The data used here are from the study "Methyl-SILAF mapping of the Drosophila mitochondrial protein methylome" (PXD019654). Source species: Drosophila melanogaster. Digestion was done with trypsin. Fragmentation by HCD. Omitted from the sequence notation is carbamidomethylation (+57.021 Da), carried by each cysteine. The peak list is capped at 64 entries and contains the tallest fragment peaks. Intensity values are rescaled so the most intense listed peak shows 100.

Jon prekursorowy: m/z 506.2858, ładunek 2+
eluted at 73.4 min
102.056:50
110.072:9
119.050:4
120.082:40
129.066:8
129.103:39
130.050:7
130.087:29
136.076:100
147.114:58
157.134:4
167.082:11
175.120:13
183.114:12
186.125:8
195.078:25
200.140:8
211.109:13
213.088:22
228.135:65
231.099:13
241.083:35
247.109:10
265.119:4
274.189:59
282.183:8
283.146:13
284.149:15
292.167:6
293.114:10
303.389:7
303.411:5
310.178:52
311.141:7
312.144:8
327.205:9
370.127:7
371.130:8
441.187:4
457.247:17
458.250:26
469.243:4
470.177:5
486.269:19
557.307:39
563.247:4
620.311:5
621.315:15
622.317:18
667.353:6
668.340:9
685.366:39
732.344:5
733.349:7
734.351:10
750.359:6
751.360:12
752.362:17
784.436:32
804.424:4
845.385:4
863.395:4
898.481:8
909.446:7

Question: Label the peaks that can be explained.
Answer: b2 = 228.135; y2 = 274.189; b3-17 = 310.178; y5 = 557.307; y6 = 685.366; y7 = 784.436; y4 = 486.269; y1 = 175.120; b2-17 = 211.109; y6-17 = 668.340; b3 = 327.205; y8 = 898.481; a2 = 200.140; y6-18 = 667.353; y4-17 = 469.243

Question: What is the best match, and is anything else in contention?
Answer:
  LNVQAPDVR - 99%

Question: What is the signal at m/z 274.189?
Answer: The peak at m/z 274.189 is y2: the last 2 residues (VR), charge 1+.

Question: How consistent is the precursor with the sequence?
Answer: The calculated m/z comes out at 506.2827, for an error of +6.1 ppm.